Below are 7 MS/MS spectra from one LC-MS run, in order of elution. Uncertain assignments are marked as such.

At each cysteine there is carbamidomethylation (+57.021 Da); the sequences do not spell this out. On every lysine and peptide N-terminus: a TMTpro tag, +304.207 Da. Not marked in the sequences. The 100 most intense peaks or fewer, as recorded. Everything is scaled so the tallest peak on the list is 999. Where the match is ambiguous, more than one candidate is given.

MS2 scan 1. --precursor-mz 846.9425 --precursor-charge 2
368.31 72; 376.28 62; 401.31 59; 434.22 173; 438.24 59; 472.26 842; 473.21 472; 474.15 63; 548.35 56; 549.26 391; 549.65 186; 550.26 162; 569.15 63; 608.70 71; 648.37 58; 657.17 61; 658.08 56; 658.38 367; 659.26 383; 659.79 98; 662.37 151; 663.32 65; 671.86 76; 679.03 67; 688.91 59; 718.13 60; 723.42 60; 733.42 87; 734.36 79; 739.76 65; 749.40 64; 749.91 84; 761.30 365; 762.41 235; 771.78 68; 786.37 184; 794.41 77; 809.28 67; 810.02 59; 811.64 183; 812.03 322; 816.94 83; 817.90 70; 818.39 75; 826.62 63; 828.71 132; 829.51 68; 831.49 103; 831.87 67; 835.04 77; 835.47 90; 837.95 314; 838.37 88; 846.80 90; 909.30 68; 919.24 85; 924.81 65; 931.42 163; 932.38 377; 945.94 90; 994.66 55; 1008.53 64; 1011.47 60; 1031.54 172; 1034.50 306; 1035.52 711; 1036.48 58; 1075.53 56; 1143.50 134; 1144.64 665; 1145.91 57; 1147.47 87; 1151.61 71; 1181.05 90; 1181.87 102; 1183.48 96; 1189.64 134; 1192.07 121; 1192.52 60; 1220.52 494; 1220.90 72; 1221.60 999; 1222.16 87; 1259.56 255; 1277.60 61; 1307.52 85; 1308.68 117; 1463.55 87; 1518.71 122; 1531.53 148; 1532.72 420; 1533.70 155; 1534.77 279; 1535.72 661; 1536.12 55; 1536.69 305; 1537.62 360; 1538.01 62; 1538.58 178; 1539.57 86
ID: EDLVSADADSPLR isolated at M+1
Assignment confidence: 99%
Explained intensity: 24%; Protein's organism: Streptomyces formicae; Observed mass: 1691.870 Da (M+1 peak)
Explained peaks:
472.26	y4
658.38	y6
931.42	y9
1143.50	y11
434.22	b1
549.26	b2
662.37	b3
761.30	b4
919.24	b6
1034.50	b7
1220.52	b9
1307.52	b10
368.31	y3-NH3
733.42	a4
663.32	b3 isotope
762.41	b4 isotope

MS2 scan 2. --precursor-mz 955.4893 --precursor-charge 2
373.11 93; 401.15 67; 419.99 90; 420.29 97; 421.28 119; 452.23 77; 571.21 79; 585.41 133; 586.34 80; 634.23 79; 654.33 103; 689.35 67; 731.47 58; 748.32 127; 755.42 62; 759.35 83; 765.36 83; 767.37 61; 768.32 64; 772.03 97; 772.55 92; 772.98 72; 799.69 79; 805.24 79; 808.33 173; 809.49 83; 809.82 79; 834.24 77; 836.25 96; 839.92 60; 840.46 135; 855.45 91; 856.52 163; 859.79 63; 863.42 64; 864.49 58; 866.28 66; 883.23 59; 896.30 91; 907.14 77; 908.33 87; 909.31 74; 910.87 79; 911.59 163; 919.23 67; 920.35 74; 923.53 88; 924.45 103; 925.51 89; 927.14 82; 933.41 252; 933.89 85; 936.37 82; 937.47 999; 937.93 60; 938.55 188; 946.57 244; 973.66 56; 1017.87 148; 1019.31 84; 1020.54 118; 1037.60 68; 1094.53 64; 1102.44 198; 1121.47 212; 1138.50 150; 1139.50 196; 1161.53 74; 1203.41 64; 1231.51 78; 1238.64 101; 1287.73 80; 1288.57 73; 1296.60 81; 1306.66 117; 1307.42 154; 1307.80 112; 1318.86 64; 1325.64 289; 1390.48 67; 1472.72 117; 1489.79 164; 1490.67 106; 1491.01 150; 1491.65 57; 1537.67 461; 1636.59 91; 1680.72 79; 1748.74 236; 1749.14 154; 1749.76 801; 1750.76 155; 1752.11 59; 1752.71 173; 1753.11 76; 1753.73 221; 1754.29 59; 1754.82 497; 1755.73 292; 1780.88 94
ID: DTTGEQ[Deamidated]TTWPDVVR
Assignment confidence: 45%
Alternative assignments: DTTGEQTTWPDVVR isolated at M+1 (confidence 30%)
The extra dalton could be deamidation or an isotope peak.
Observed mass: 1908.964 Da
Explained peaks for the leading candidate:
373.11	y3
585.41	y5
1102.44	y9
1231.51	y10
1490.67	y13
420.29	b1
808.33	b5
937.47	b6
1139.50	b8
1325.64	b9
1537.67	b11
855.45	y7-NH3
1472.72	y13-H2O
920.35	b6-NH3
1020.54	b7-H2O
1121.47	b8-H2O
946.57	precursor-H2O++
809.49	b5 isotope

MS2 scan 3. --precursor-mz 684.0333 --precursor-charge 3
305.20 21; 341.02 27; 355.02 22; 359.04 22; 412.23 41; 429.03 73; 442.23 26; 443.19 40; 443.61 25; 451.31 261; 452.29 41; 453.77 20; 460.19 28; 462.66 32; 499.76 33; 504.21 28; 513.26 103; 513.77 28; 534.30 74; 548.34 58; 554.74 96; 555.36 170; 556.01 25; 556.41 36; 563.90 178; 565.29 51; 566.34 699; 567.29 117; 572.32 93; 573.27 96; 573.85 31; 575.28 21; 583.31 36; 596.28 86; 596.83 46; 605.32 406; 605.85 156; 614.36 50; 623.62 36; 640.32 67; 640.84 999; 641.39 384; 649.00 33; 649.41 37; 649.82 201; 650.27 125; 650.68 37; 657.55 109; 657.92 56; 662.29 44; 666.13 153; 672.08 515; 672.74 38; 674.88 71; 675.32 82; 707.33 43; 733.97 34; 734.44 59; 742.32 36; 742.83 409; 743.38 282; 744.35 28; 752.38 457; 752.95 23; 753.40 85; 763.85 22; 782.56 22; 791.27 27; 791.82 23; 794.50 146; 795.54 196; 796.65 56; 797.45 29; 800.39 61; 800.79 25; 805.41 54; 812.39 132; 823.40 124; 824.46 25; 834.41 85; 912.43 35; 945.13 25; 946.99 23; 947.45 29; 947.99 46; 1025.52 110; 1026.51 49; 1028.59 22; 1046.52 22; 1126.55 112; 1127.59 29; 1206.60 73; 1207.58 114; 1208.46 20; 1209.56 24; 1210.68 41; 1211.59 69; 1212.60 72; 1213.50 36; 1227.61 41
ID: SYEIDLTTAN[Deamidated]ADK
Assignment confidence: 98%
Explained intensity: 49%; Protein's organism: Streptomyces formicae; Observed mass: 2049.078 Da
Explained peaks:
451.31	y1
566.34	y2
752.38	y4
823.40	y5
555.36	b2
912.43	b5
1126.55	b7
563.90	b7++
1227.61	b8
649.82	b9++
742.83	b11++
548.34	y2-H2O
805.41	y5-H2O
554.74	b7-H2O++
1209.56	b8-H2O
605.32	b8-H2O++
640.84	b9-H2O++
513.26	y7++ or b6++
675.32	y10-NH3++ or y10-H2O++
1025.52	y7 or b6
452.29	y1 isotope
567.29	y2 isotope
824.46	y5 isotope
1127.59	b7 isotope

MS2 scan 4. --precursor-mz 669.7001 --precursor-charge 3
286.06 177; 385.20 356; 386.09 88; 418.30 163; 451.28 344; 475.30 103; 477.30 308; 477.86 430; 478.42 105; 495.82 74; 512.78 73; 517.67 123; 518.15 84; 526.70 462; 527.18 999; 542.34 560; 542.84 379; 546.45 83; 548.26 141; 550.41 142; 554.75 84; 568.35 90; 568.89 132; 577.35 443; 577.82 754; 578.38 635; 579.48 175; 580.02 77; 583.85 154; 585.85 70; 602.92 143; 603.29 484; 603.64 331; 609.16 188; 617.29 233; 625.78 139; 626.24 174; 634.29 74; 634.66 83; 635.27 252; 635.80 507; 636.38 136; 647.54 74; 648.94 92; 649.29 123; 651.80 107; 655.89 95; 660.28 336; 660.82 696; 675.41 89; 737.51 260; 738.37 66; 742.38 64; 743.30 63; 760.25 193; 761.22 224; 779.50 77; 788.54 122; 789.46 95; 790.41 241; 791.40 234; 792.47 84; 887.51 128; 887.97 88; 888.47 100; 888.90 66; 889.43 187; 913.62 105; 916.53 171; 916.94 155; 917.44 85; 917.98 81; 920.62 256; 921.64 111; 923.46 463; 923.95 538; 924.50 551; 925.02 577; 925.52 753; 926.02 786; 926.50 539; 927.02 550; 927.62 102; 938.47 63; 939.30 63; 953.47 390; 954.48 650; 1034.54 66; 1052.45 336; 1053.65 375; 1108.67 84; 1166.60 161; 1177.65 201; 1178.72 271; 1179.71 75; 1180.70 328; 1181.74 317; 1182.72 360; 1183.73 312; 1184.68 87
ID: AVFDADEAFKER isolated at M+1
Assignment confidence: 40%
Observed mass: 2006.078 Da (M+1 peak)
Explained peaks:
954.48	y5
542.34	y6++
635.27	y8++
475.30	b2
737.51	b4
923.46	b6
1052.45	b7
527.18	b7++
916.53	b11++
790.41	b5-H2O
1034.54	b7-H2O
738.37	b4 isotope

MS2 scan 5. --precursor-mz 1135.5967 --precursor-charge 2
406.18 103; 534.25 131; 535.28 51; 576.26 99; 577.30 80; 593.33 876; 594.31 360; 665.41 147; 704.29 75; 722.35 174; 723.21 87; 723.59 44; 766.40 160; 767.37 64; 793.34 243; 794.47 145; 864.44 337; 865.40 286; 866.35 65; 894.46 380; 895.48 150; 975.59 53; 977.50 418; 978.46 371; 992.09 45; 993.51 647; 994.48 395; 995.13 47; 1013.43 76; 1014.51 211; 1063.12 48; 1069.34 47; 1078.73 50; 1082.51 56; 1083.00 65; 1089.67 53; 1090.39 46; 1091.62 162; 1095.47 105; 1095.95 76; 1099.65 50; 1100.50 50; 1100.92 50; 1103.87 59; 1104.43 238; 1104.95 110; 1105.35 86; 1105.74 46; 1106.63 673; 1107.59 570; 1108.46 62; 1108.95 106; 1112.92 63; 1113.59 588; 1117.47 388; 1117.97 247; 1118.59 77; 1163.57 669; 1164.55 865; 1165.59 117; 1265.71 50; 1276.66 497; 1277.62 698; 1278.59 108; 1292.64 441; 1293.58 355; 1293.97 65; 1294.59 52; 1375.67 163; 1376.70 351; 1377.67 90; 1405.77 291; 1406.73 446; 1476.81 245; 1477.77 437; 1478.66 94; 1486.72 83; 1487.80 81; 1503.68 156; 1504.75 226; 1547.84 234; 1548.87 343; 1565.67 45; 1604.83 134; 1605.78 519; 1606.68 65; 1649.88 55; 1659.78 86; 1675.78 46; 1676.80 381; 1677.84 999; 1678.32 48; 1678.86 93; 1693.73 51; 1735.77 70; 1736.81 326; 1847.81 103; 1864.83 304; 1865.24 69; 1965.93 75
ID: TQMTQVLGELAAEPTGYR isolated at M+1
Assignment confidence: 70%
Alternative assignments: TQMTQ[Deamidated]VLGELAAEPTGYR (confidence 25%)
The extra dalton could be deamidation or an isotope peak.
Protein's organism: Streptomyces formicae; Observed mass: 2269.179 Da (M+1 peak)
Explained peaks for the leading candidate:
593.33	y5
722.35	y6
793.34	y7
864.44	y8
977.50	y9
1163.57	y11
1276.66	y12
1375.67	y13
1503.68	y14
1604.83	y15
1735.77	y16
406.18	b1
534.25	b2
665.41	b3
766.40	b4
894.46	b5
993.51	b6
1292.64	b9
1405.77	b10
1476.81	b11
1547.84	b12
1676.80	b13
576.26	y5-NH3
704.29	y6-H2O
1486.72	y14-NH3
975.59	b6-H2O
1089.67	b7-NH3
1659.78	b13-NH3
1078.73	a7
1106.63	b7 or y10
535.28	b2 isotope
594.31	y5 isotope
723.21	y6 isotope
767.37	b4 isotope
794.47	y7 isotope
895.48	b5 isotope
994.48	b6 isotope
1293.58	b9 isotope
1487.80	y14-NH3 isotope

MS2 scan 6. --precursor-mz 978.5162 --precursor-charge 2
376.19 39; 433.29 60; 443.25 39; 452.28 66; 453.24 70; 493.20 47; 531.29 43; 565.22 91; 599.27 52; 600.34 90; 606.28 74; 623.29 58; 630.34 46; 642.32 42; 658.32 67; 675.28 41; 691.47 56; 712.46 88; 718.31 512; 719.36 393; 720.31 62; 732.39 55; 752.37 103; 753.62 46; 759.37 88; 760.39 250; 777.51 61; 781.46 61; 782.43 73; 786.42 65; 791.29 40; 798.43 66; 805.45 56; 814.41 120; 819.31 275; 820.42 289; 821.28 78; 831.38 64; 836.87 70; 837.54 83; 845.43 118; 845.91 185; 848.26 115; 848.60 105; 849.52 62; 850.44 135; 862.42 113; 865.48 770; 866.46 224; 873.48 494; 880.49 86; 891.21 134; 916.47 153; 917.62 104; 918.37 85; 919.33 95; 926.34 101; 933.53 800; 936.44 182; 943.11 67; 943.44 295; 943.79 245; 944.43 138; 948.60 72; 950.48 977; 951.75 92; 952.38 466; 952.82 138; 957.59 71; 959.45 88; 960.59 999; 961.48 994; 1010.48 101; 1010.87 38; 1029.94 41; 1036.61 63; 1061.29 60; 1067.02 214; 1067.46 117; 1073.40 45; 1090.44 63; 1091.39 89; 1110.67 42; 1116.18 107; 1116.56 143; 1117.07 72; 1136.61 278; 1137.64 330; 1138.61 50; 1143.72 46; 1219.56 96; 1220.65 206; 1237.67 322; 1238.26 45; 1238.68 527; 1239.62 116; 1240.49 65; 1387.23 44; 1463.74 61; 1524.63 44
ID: AFTQILGTTPGANLSC isolated at M+1
Assignment confidence: 70%
Observed mass: 1955.018 Da (M+1 peak)
Explained peaks:
493.20	y4
718.31	y7
819.31	y8
1090.44	y11
376.19	b1
752.37	b4
865.48	b5
1136.61	b8
1237.67	b9
1073.40	y11-NH3
606.28	b3-H2O
848.60	b5-NH3
960.59	b6-H2O
1220.65	b9-NH3
837.54	a5
950.48	a6
849.52	b5-NH3 isotope
866.46	b5 isotope

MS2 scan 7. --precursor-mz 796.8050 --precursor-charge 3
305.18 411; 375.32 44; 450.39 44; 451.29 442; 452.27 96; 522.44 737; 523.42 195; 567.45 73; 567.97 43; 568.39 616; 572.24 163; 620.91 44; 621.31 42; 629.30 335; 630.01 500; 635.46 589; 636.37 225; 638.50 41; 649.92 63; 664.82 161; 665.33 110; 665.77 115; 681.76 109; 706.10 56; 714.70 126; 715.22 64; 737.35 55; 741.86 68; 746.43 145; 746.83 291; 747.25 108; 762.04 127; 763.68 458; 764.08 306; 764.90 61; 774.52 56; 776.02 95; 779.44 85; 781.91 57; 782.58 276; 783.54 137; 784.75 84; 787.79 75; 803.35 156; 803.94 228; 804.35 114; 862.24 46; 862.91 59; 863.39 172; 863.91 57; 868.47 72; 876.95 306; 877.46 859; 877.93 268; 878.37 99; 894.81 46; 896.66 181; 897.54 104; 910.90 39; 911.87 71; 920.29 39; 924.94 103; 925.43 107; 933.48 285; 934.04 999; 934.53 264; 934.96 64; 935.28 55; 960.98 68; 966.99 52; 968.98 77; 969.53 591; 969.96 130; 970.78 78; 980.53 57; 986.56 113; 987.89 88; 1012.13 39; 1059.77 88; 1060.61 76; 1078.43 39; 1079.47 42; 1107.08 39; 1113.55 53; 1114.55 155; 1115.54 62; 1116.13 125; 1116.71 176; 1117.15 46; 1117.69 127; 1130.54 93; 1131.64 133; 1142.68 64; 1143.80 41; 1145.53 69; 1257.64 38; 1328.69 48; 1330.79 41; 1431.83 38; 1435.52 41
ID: RIEALVGVDAYNFLAK isolated at M+1
Assignment confidence: 95%
Explained intensity: 40%; Protein's organism: Streptomyces formicae; Observed mass: 2387.393 Da (M+1 peak)
Explained peaks:
451.29	y1
522.44	y2
635.46	y3
782.58	y4
896.66	y5
1059.77	y6
774.52	b4
986.56	b6
1142.68	b8
572.24	b8++
629.30	b9++
665.33	b10++
746.83	b11++
803.94	b12++
877.46	b13++
933.48	b14++
969.53	b15++
452.27	y1 isotope
523.42	y2 isotope
636.37	y3 isotope
783.54	y4 isotope
897.54	y5 isotope
1143.80	b8 isotope

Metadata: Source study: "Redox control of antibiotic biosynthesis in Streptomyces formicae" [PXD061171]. The origin of the sample is Streptomyces formicae. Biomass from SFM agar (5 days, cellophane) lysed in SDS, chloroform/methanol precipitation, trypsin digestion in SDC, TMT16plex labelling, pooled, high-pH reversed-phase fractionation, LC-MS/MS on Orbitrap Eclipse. Sample conditions: material: whole-cell biomass; medium: SFM agar; time: 5 days growth. Proteolytic enzyme: trypsin. Fragmentation by CID; spectra measured on Orbitrap Eclipse. Expect fragment mass errors of up to 0.5 m/z.